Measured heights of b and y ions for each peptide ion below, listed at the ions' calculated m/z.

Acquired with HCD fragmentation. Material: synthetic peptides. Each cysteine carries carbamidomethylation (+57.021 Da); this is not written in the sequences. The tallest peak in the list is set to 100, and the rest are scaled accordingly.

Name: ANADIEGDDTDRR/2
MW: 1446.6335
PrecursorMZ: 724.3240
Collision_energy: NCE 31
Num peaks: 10
175.119 22 y1
331.220 67 y2
372.151 22 b4
417.689 22 y7 2+
485.235 11 b5
538.752 100 y9 2+
547.295 22 y4
596.265 11 y10 2+
614.278 11 b6
662.322 22 y5

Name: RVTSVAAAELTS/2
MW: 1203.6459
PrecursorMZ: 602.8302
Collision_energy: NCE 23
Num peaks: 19
106.050 1 y1
207.098 47 y2
320.182 10 y3
343.203 5 b7 2+
357.224 1 b3
378.722 22 b8 2+
443.243 71 b9 2+
449.224 5 y4
499.785 69 b10 2+
520.261 3 y5
543.325 6 b5
550.309 100 b11 2+
591.298 2 y6
614.362 8 b6
662.336 1 y7
685.399 14 b7
756.436 15 b8
885.479 52 b9
998.563 33 b10

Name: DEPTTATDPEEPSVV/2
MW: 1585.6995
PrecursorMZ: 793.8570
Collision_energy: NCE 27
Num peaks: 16
118.086 4 y1
217.155 15 y2
245.077 9 b2
342.130 4 b3
401.239 100 y4
443.177 11 b4
530.282 9 y5
615.262 20 b6
716.310 21 b7
756.377 55 y7
831.337 23 b8
871.404 12 y8
972.452 5 y9
1057.432 11 b10
1186.475 33 b11
1370.559 7 b13

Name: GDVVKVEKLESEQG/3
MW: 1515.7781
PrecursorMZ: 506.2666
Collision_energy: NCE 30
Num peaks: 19
173.056 62 b2
204.098 20 y2
272.124 100 b3
371.193 35 b4
484.792 5 b9 2+
499.287 8 b5
549.314 23 b10 2+
573.804 5 y10 2+
592.830 20 b11 2+
598.356 27 b6
623.338 8 y11 2+
657.351 60 b12 2+
672.872 7 y12 2+
721.380 10 b13 2+
727.398 48 b7
855.493 7 b8
968.578 7 b9
1018.505 5 y9
1097.620 7 b10

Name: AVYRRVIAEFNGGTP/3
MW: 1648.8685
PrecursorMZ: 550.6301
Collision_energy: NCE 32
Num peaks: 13
116.071 100 y1
171.113 1 b2
217.118 4 y2
323.693 1 b5 2+
429.769 1 b7 2+
465.288 2 b8 2+
529.809 19 b9 2+
603.343 13 b10 2+
646.378 2 b5
660.365 9 b11 2+
688.875 10 b12 2+
717.386 24 b13 2+
767.910 17 b14 2+